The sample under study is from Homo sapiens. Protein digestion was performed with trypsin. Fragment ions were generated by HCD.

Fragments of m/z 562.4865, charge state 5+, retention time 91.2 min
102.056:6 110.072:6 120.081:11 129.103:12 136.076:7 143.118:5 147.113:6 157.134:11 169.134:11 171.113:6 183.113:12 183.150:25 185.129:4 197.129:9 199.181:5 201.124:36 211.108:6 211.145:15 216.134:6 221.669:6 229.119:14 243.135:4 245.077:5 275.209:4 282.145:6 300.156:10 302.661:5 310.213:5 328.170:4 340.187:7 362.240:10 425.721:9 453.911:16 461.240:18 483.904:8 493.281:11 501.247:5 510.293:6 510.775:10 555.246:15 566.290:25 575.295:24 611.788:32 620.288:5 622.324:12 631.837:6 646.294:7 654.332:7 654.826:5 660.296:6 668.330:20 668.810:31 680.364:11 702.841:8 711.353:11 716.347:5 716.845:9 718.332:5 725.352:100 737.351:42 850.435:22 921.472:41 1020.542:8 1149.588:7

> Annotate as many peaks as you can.
147.113 y1 +K, 275.209 y2 +K, 362.240 y3 +S, 493.281 y4 +M, 622.324 y5 +E, 737.351 y6 +D, 850.435 y7 +I, 425.721 y7^2, 921.472 y8 +A, 461.240 y8^2, 1020.542 y9 +V, 510.775 y9^2, 1149.588 y10 +E, 575.295 y10^2, 631.837 y11^2 +I, 680.364 y12^2 +P, 453.911 y12^3, 211.145 b2 +IP, 310.213 b3 +V, 611.788 b10^2, 668.330 b11^2 +L, 725.352 b12^2 +N, 483.904 b12^3, 129.103 y1-H2O, 302.661 y5-H2O^2, 566.290 y10-H2O^2, 716.347 b12-H2O^2, 716.845 b12-NH3^2, 183.150 a2, 143.118 int. VA-CO, 157.134 int. AI-CO, 169.134 int. PV-CO, 171.113 int. VA, 185.129 int. AI, 197.129 int. PV, 201.124 int. DL-CO, 216.134 int. SK, 229.119 int. DL, 243.135 int. IE, 245.077 int. DE, 282.145 int. EVA-H2O, 300.156 int. EVA, 328.170 int. PVM, 340.187 int. PIE, 510.293 int. PIEVA, 102.056 imm. E, 110.072 imm. H, 136.076 imm. Y

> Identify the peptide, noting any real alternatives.
1. IPVMYQHHTDLNPIEVAIDEMSKK (prob. 99%)

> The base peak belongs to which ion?
For m/z 725.352, the assignment is b12^2: the first 12 residues (IPVMYQHHTDLN), charge 2+.

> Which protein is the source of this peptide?
Dedicator of cytokinesis protein 9 (DOCK9, Q9BZ29), residues 1935 to 1958.